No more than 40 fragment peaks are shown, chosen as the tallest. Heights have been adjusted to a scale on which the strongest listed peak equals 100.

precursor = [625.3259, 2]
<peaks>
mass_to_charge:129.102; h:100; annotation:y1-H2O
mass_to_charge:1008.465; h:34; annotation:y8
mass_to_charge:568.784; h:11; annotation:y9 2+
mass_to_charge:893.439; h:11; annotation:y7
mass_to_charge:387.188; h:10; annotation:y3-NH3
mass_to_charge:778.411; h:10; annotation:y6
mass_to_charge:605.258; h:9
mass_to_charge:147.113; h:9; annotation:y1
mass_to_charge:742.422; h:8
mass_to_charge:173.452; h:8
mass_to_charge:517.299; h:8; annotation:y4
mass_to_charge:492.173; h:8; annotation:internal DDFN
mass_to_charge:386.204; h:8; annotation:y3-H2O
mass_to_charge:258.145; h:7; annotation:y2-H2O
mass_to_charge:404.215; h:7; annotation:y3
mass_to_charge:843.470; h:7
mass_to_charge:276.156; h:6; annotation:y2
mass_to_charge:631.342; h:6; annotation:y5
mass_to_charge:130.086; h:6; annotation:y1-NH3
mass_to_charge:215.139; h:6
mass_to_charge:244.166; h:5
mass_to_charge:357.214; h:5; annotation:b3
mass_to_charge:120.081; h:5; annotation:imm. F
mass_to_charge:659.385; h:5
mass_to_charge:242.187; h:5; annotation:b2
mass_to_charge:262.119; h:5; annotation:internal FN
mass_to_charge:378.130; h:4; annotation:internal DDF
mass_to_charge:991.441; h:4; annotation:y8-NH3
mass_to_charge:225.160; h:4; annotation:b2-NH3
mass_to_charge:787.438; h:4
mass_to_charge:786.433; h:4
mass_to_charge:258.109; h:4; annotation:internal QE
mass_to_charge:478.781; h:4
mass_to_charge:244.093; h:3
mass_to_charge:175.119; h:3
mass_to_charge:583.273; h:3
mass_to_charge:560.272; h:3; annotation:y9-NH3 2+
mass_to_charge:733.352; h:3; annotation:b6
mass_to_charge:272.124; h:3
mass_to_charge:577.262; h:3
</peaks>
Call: LKDDFNLQEK
P(correct): 99%
Chemical formula: C55H88N14O19
Calculated mass: 1248.6350 Da
Protein match: Phosphatidylglycerol lysyltransferase C-terminal domain-containing protein (HMPREF0397_2111, D5RFX6)
Protein's organism: Fusobacterium nucleatum
Precursor neutral mass: 1248.637 Da
Order not shown by the fragments: none

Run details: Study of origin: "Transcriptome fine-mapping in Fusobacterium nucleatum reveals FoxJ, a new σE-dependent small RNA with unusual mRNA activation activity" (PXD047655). The sample was sourced from Fusobacterium nucleatum subsp. nucleatum ATCC 23726. Sample details: strain: ATCC 23726; material: cells; genome: NZ_CP028109.1. The digest was prepared with trypsin. Acquired on Orbitrap Fusion with HCD.